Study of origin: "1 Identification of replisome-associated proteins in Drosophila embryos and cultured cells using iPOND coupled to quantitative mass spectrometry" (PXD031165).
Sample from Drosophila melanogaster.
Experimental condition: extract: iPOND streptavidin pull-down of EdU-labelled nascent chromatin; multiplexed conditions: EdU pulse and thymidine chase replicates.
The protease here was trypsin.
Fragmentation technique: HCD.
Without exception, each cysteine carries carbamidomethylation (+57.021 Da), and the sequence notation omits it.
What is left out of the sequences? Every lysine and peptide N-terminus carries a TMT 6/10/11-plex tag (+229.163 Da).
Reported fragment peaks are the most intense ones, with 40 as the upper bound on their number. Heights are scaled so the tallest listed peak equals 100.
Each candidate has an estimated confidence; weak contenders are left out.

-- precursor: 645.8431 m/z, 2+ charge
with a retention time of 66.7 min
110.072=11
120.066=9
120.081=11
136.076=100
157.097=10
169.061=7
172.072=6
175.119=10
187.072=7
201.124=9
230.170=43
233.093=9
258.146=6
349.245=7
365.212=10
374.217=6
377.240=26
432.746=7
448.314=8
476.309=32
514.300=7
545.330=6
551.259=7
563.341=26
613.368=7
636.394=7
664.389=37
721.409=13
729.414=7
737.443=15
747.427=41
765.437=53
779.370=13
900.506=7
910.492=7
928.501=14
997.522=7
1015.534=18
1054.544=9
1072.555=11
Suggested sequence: FVSTTYSGVT - 99%
PTMs: only the fixed ones | Chemical formula: C56[13C]4H92N11[15N]O19 | Precursor mass error: +0.8 ppm | Share of listed intensity explained: 80% | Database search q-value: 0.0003 | Protein's organism: Homo sapiens | Specificity: one end was not made by the enzyme | Stretches of unproven order: none
Labelled peaks: 136.076 = imm Y | 765.437 = b5 | 230.170 = intact tag | 747.427 = b5-H2O | 664.389 = b4 | 476.309 = b2 | 563.341 = b3 | 377.240 = b1 | 1015.534 = b7 | 737.443 = a5 | 928.501 = b6 | 1072.555 = b8 | 120.081 = imm F | 157.097 = internal GV | 201.124 = y2-H2O | 120.066 = y1 | 1054.544 = b8-H2O | 448.314 = a2 | 910.492 = b6-H2O | 349.245 = a1 | 636.394 = a4 | 900.506 = a6 | 997.522 = b7-H2O | 258.146 = y3-H2O | 545.330 = b3-H2O